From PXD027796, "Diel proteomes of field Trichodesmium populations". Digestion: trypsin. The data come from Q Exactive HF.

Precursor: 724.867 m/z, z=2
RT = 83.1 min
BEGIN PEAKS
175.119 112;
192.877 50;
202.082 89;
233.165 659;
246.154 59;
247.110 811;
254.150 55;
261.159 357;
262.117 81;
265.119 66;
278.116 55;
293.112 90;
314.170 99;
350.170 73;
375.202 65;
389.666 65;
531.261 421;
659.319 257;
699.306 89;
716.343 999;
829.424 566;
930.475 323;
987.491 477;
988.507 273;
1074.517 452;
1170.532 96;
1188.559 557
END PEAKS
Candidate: LFNSGTLGQGNNAR
Match confidence: 99%
Not ruled out: none
PTMs: none; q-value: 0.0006
Ions assigned: y1 175.119 | int NS 202.082 | a2 233.165 | y2 246.154 | b2 261.159 | int FN 262.117 | b3 375.202 | y5 531.261 | y6 659.319 | y7-NH3 699.306 | y7 716.343 | y8 829.424 | y9 930.475 | y10 987.491 | y11 1074.517 | y12 1188.559